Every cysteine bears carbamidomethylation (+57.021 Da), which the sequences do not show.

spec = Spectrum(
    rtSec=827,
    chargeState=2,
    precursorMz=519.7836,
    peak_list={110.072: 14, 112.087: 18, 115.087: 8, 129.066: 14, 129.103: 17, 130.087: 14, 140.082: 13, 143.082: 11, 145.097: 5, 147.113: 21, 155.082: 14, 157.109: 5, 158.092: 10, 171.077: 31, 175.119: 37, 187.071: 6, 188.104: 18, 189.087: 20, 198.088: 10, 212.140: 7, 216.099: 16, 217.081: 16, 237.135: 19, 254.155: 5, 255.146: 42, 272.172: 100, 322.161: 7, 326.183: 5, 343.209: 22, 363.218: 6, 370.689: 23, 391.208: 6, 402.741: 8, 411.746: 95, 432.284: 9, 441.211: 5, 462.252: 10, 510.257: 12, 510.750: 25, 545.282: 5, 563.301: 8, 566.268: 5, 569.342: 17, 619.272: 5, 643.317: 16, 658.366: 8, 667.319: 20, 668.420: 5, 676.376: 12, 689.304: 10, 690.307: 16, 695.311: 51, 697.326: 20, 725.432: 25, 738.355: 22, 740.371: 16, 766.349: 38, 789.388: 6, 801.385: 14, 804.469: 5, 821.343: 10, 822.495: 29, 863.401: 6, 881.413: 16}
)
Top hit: TDPGVHATLK
How sure: 0.99
Lower-ranked matches: n/a
PTMs: none | Formula: C45H75N13O15 | Theoretical neutral mass: 1037.5506 Da | Cleavages seen: 6 of 9 | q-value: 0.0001 | From protein: Collagen alpha-2(V) chain (COL5A2, P05997) | Protein's organism: Homo sapiens | Neutral mass: 1037.553 Da | Order not fixed by the main ion series: T1-D2, A7-L9
Labelled peaks: y1 (147.113); y4 (432.284); y5 (569.342); y6 (668.420); y7 (725.432); y7++ (363.218); y8 (822.495); y8++ (411.746); b2 (217.081); y1-H2O (129.103); y1-NH3 (130.087); y8-H2O (804.469); y8-H2O++ (402.741); a2 (189.087); internal PGVH (391.208); H immonium (110.072)

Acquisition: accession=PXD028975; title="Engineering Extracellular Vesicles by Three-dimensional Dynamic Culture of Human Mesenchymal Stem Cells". Sample from Homo sapiens. Experimental condition: strain: primary bone marrow mesenchymal stem cells; material: extracellular vesicles from conditioned medium; treatment: 3D dynamic aggregate culture; medium: alpha-MEM with 10% EV-depleted fetal bovine serum; extract: PEG precipitation, S-trap digest, high pH reversed-phase fractionation. The protease here was trypsin. MS/MS acquired on Q Exactive HF.